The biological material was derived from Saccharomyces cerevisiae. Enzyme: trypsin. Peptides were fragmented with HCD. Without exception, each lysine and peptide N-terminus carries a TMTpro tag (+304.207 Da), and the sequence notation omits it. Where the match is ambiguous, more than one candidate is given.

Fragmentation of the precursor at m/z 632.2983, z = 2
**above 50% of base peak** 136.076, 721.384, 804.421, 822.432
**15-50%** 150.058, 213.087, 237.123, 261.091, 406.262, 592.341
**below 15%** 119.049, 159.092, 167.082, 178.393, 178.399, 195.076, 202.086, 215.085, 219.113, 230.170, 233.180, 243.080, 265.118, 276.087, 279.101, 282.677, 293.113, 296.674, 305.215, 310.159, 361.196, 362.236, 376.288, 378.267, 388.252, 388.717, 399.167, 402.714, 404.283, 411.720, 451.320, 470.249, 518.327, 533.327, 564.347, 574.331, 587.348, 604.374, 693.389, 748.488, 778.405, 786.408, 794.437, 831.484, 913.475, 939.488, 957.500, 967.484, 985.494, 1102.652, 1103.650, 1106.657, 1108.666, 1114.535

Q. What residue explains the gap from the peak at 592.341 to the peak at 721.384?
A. With a residue mass of 129.043, glutamate (E) matches the gap of 129.043.

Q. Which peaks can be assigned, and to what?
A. Y immonium = 136.076; b(3) = 721.384; b(4) = 822.432; b(4)-H2O = 804.421; y(2)-H2O = 261.091; b(1) = 406.262; b(2) = 592.341; y(1) = 150.058; int TY-CO = 237.123; int TY = 265.118; int YE = 293.113; a(3) = 693.389; a(4) = 794.437; a(5) = 957.500; b(5) = 985.494; intact tag = 305.215; a(2) = 564.347; b(5)-H2O = 967.484; W immonium = 159.092; b(2)-H2O = 574.331; b(6) = 1114.535; y(2) = 279.101; a(1) = 378.267

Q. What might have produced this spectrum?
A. TWETYEM (prob. 99%)

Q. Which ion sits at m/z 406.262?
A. The signal at m/z 406.262 corresponds to b(1), namely the first residue (T), charge 1+.